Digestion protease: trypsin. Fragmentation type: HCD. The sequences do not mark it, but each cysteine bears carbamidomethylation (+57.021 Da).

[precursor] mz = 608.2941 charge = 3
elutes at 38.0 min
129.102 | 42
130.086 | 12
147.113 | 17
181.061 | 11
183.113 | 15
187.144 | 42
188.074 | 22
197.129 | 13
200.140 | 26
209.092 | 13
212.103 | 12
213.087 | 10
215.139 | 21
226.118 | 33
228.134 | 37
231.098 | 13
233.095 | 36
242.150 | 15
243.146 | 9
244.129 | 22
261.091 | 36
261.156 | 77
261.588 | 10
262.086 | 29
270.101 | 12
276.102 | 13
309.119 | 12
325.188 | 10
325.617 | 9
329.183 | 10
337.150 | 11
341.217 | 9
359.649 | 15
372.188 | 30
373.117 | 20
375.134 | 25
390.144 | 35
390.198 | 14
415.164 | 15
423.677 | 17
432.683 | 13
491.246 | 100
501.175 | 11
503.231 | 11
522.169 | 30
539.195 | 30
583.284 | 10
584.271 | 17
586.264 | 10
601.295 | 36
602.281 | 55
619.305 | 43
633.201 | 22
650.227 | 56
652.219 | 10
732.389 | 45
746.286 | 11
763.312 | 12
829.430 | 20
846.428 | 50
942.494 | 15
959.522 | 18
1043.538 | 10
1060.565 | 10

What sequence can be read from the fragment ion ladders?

The precursor m/z of 608.2941 at charge 3+ translates to a neutral mass of 1821.860 Da.

y series, C-terminal end first, starting from the mass of water plus a proton (19.018):
y1 147.113: +128.095 = K
y2 261.156: +114.043 = N
y3 390.198: +129.042 = E
y4 491.246: +101.048 = T
y5 619.305: +128.059 = Q
y6 732.389: +113.084 = L/I
y7 846.428: +114.039 = N
y8 959.522: +113.094 = L/I
y9 1060.565: +101.043 = T
Beyond the last y ion, up to the whole peptide (MH+): 762.30 = unidentified residues

b series read N-terminus first; origin at a proton (1.007):
b2 261.091: +260.084 = a gap that could be E + M
b3 375.134: +114.043 = N
b4 522.169: +147.035 = M(+15.99)
b5 650.227: +128.058 = Q
b6 763.312: +113.085 = L/I

So far the sequence reads <260.084>NM[Oxidation]QLTLNLQTENK, with masses in place of the unread parts. Mass does not tell L from I, so L stands for either.

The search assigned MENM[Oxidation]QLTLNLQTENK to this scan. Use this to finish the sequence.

- ME: calculated 260.083, observed 260.084
Peptide mass: 1821.860 Da (calculated).

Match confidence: 0.98
Ion assignments:
y1-H2O 129.102
y1-NH3 130.086
y1 147.113
int. LT-CO 187.144
int. LT-H2O 197.129
int. LN-CO 200.140
int. TE-H2O 213.087
int. LT 215.139
int. LN 228.134
int. TE 231.098
a2 233.095
int. QL 242.150
y2-H2O 243.146
y2-NH3 244.129
b2 261.091
y2 261.156
int. NM[Oxidation] 262.086
int. M[Oxidation]Q 276.102
int. TLN 329.183
int. LNL 341.217
y3-H2O 372.188
b3 375.134
int. NM[Oxidation]Q 390.144
y3 390.198
y4 491.246
int. NM[Oxidation]QL 503.231
b4 522.169
y5-H2O 601.295
y5 619.305
b5-NH3 633.201
b5 650.227
y6 732.389
b6-NH3 746.286
b6 763.312
y7 846.428
y8-NH3 942.494
y8 959.522
y9-NH3 1043.538
y9 1060.565